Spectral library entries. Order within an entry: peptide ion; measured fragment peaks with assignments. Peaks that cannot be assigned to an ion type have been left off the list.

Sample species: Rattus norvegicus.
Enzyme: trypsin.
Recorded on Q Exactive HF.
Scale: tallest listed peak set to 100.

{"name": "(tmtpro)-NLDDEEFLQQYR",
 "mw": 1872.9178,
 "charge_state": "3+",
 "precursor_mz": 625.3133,
 "mz": [120.081,136.076,158.092,175.119,217.082,231.061,231.098,241.082,242.150,245.077,259.092,305.215,321.156,338.182,419.257,449.214,466.241,504.347,532.342,576.288,577.272,594.299,630.340,647.369,690.356,707.384,762.395,837.424,854.452,863.444,891.438,965.478,983.495,992.485,1002.470,1020.481,1094.527,1112.537,1139.552,1167.548,1227.568],
 "intensity": [100,10,8,32,4,6,9,6,5,12,5,15,8,18,46,7,27,6,27,7,16,70,4,40,5,68,74,5,65,10,47,8,25,13,5,64,4,5,4,12,5],
 "ann": ["Imm-F","Imm-Y","y1-17","y1","int. DE-28","int. DD","int. EE-28","int. EE-18","int. LQ","int. DE","int. EE","tag ion","y2-17","y2","b1","y3-17","y3","a2","b2","y4-18","y4-17","y4","b3-17","b3","y5-17","y5","b4","y6-17","y6","a5","b5","y7-18","y7","a6","b6-18","b6","y8-18","y8","a7","b7","y9"]}
Assignment confidence: confident

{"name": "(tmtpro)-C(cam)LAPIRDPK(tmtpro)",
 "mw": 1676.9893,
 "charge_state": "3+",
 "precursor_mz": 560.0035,
 "mz": [305.214,451.320,465.245,548.373,578.329,614.349,621.372,645.390,649.366,663.401,802.474,859.507,1012.611,1015.604,1029.638,1113.605,1130.631,1213.759,1677.996],
 "intensity": [9,13,17,42,12,2,2,2,27,5,5,2,5,5,8,5,39,4,100],
 "ann": ["tag ion","y1","b1","y2","b2","b8^2","a3","y3-18","b3","y3","y4-17","b5","y6-17","b6","y6","b7-17","b7","y8","p"]}
Assignment confidence: confident

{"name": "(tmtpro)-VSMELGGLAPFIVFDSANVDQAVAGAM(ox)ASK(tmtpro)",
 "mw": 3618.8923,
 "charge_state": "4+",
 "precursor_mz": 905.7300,
 "mz": [120.081,143.118,169.097,171.113,191.085,200.103,217.133,219.080,228.134,244.093,245.128,276.101,299.171,305.214,315.130,316.165,347.139,358.213,372.187,388.146,404.283,414.198,429.250,451.320,457.281,491.315,538.352,604.348,609.390,622.356,692.427,719.378,738.414,751.399,756.425,763.464,820.486,827.462,864.482,884.483,891.523,921.504,937.510,950.531,955.521,960.515,978.525,990.591,1054.590,1061.628,1063.617,1091.611,1125.626,1134.653,1144.638,1162.647,1253.687,1259.701,1304.716,1368.714,1406.774,1519.853,1618.922],
 "intensity": [15,3,2,4,2,3,19,4,5,4,30,3,3,3,5,5,4,28,2,2,11,3,3,24,13,4,46,8,37,8,13,9,2,37,22,6,19,9,26,30,18,33,2,3,33,5,100,5,8,2,6,48,6,2,3,77,2,2,2,4,4,3,2],
 "ann": ["Imm-F","int. LG-28","int. AP","int. LG","int. SM-28","int. QA","int. PF-28","int. SM","int. LGG","int. DQ","int. PF","int. GAM(ox)","int. QAV","tag ion","int. DQA","int. APF","int. AGAM(ox)","int. PFI","int. SANV","int. DSAN","b1","int. VDQA","int. LAPF","y1","int. PFIV","b2","y2","b3-18","y3","b3","y4-64","int. PFIVFD","y4-18","b4","y4","y5-64","y6-64","y5","b5","y6","y7-64","b6","y7-18","a7","y7","b7-18","b7","y8-64","y8","y9-64","a8","b8","y9","a9","b9-18","b9","y10","b10","y11-64","y11","b11","b12","b13"]}
Assignment confidence: confident

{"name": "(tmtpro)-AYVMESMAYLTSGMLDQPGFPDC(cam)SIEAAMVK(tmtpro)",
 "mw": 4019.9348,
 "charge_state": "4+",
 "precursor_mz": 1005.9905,
 "mz": [120.081,136.076,155.081,213.087,215.139,244.093,276.102,302.150,305.215,348.257,357.177,360.191,373.118,376.251,378.202,451.320,460.150,514.229,539.315,550.388,573.234,638.384,681.429,702.277,752.466,769.424,823.503,898.467,934.534,952.546,967.487,985.498,1065.630,1098.529,1116.540,1152.662,1169.562,1187.576,1312.694,1322.646,1350.640,1463.724,1524.773,1546.761,1564.771,1633.796,1690.816,1825.914,1935.968],
 "intensity": [4,15,4,3,2,2,2,4,2,4,2,2,6,3,2,49,5,4,4,39,3,16,32,6,25,14,17,23,2,17,31,41,4,30,27,4,3,100,11,3,47,23,19,4,25,4,11,27,8],
 "ann": ["Imm-F","Imm-Y","int. PG","int. PD","int. LT","int. DQ","int. SGM","int. PGF","tag ion","a1","int. LDQ","int. YLT-18","int. PDC(cam)","b1","int. YLT","y1","int. PDC(cam)S","int. PGFPD","b2","y2","int. PDC(cam)SI","b3","y3","int. PDC(cam)SIE","y4","b4","y5","b5","y6-18","y6","b6-18","b6","y7","b7-18","b7","y8","b8-18","b8","y9","a9","b9","b10","y11","b11-18","b11","b12-18","b13-18","y14","y15-18"]}
Assignment confidence: confident